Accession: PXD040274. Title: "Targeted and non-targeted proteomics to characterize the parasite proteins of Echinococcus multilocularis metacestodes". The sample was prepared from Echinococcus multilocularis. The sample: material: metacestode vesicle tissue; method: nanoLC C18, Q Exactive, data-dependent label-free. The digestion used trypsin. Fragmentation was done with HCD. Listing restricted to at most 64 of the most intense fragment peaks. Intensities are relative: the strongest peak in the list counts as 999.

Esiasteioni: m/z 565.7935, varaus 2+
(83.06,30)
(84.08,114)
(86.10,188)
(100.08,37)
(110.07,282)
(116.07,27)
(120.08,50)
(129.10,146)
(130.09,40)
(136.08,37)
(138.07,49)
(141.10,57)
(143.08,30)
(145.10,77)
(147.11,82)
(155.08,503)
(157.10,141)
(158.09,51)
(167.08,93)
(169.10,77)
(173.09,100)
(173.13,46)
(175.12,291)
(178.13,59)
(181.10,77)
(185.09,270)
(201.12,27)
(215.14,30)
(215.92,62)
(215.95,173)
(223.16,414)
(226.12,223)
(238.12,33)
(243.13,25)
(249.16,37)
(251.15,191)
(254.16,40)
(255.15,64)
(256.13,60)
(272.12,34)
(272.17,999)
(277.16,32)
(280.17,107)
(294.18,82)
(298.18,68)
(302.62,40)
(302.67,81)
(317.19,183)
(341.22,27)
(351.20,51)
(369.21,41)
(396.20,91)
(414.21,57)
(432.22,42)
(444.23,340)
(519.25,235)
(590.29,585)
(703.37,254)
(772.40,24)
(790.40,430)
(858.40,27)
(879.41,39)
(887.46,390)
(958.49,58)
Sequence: ATAPSIASDAAR
Chance of being right: 99%
Elemental formula: C46H79N15O18 | Theoretical neutral mass: 1129.5728 Da | Share of listed intensity explained: 59% | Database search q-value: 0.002 | Precursor neutral mass: 1129.572 Da | Termini: one end was not made by the enzyme | Order taken from the database: A1-T2
Peak identities:
y1: 175.12
y3: 317.19
y4: 432.22
y5: 519.25
y6: 590.29
y7: 703.37
y8: 790.40
y9: 887.46
y9++: 444.23
y10: 958.49
b2: 173.09
y1-NH3: 158.09
y4-H2O: 414.21
y8-H2O: 772.40
b2-H2O: 155.08
b3-H2O: 226.12
a2: 145.10
int(AP-CO): 141.10
int(AA): 143.08
int(PS-CO): 157.10
int(PS-H2O): 167.08
int(AP): 169.10
int(SI-CO): 173.13
int(PS): 185.09
int(SI): 201.12
int(APS-H2O): 238.12
int(APS): 256.13
int(PSI-H2O): 280.17
int(PSI): 298.18
int(APSI): 369.21
Imm-L/I: 86.10